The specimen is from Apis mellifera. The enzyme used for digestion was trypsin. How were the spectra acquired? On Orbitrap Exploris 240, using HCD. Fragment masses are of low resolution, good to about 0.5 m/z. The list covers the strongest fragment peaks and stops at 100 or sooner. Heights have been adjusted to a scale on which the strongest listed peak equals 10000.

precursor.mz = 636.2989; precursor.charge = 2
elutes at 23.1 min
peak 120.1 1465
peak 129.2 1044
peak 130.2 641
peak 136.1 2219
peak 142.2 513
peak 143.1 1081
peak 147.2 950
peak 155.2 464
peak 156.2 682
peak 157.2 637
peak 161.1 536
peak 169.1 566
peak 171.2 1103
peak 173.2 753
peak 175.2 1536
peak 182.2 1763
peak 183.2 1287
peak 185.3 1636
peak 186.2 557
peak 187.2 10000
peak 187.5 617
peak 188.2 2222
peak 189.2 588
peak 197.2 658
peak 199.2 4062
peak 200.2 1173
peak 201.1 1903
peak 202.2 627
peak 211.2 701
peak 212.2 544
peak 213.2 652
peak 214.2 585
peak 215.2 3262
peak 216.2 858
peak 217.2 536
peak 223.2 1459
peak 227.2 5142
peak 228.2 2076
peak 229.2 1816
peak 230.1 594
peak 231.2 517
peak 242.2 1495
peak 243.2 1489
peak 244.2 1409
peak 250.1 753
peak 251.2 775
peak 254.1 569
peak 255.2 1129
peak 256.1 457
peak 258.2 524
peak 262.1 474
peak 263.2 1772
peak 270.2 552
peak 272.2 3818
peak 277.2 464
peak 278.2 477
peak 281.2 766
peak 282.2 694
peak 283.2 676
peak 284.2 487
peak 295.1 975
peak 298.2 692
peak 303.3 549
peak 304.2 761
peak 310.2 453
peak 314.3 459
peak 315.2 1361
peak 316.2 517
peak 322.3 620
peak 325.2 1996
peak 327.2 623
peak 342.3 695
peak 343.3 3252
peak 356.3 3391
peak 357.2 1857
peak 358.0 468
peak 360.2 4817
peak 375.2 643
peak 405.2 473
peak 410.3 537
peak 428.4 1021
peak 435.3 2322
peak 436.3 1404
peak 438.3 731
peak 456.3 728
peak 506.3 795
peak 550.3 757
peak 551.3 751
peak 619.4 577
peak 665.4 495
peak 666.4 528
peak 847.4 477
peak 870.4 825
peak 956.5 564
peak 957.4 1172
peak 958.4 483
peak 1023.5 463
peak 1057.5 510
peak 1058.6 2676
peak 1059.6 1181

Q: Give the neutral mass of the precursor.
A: 1270.583 Da, the result of (m/z minus 1.00728) times 2.

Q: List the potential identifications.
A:
1) TLTSGFDDYPR | very strong, 99%

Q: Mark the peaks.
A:
175.2  y_1
272.2  y_2
435.3  y_3
550.3  y_4
665.4  y_5
956.5  y_8
1057.5  y_9
215.2  b_2
255.2  y_2-NH3
197.2  b_2-H2O
298.2  b_3-H2O
187.2  a_2
375.2  a_4
120.1  imm. F
136.1  imm. Y

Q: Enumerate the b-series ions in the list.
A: b2.